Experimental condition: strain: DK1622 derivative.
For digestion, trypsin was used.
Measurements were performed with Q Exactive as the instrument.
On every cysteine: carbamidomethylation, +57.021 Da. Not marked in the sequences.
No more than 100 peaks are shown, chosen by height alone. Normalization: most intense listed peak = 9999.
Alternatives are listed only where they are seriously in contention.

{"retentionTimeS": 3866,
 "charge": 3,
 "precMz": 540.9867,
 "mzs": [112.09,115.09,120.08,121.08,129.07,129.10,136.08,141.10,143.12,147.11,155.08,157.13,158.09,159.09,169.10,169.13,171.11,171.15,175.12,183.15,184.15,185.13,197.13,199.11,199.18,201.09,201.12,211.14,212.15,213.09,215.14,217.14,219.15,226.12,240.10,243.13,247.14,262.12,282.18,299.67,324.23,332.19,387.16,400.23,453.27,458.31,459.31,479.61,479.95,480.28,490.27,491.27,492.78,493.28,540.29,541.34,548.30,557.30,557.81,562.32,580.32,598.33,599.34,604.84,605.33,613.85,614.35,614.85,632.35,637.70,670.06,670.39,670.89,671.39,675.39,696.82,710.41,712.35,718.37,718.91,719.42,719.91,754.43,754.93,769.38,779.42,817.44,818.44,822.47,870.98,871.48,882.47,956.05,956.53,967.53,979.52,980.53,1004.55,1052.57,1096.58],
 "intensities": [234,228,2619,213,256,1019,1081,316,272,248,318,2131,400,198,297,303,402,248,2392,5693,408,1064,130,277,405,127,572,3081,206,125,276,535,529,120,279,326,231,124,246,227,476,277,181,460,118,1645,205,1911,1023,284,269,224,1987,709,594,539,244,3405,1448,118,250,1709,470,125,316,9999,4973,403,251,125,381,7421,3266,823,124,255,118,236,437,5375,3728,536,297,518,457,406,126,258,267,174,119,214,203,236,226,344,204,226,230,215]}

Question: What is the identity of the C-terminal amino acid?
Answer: R = arginine.

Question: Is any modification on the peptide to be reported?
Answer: No modifications to list.

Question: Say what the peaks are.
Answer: 175.12 -> y1, 458.31 -> y4, 670.39 -> y6, 492.78 -> y9++, 557.30 -> y10++, 613.85 -> y11++, 718.91 -> y13++, 479.61 -> y13+++, 754.43 -> y14++, 185.13 -> b2, 282.18 -> b3, 158.09 -> y1-NH3, 967.53 -> y9-NH3, 1096.58 -> y10-NH3, 548.30 -> y10-H2O++, 604.84 -> y11-H2O++, 605.33 -> y11-NH3++, 710.41 -> y13-NH3++, 157.13 -> a2, 141.10 -> internal-AP-CO, 169.10 -> internal-AP, 183.15 -> internal-PL-CO, 211.14 -> internal-PL, 213.09 -> internal-PD, 215.14 -> internal-LE-CO, 243.13 -> internal-LE, 324.23 -> internal-PLL, 453.27 -> internal-PLLE, 112.09 -> immonium R-NH3, 184.15 -> internal-PL-CO M+1, 212.15 -> internal-PL M+1, 459.31 -> y4 M+1, 479.95 -> y13+++ M+1, 480.28 -> y13+++ M+2, 493.28 -> y9++ M+1, 557.81 -> y10++ M+1, 614.35 -> y11++ M+1, 614.85 -> y11++ M+2, 671.39 -> y6 M+1, 719.42 -> y13++ M+1, 719.91 -> y13++ M+2, 754.93 -> y14++ M+1

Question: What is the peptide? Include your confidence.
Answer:
1. LAPLLESARPDVLAR | 99%